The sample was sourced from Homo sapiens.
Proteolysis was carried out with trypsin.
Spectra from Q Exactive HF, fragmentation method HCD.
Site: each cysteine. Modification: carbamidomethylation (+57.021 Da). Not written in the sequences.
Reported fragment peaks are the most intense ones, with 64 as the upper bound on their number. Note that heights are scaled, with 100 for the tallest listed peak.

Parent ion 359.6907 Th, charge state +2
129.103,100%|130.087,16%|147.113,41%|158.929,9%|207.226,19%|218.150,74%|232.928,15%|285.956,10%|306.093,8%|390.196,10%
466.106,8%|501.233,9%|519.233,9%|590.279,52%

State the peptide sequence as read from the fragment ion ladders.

The precursor appears at m/z 359.6907 with charge 2+; its neutral mass is 717.367 Da.

Reading from the C-terminal end, the y series starts at water plus a proton (19.018):
y1 147.113: +128.095 = K
y2 218.150: +71.037 = A
y4 390.196: +172.046 = possibly D + G
y5 519.233: +129.037 = E
y6 590.279: +71.046 = A
Subtracting the last y ion from MH+: 128.10 = K

Putting the steps together: KAE[172.046]AK. This is not a full sequence.

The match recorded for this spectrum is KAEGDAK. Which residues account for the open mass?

172.046 = GD (calculated 172.048)
Peptide mass: 717.366 Da (calculated).

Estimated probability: 99%
Peak assignments:
| m/z | ion |
|---|---|
| 129.103 | y1-H2O |
| 218.150 | y2 |
| 590.279 | y6 |
| 147.113 | y1 |
| 130.087 | y1-NH3 |
| 390.196 | y4 |
| 519.233 | y5 |
| 501.233 | b5 |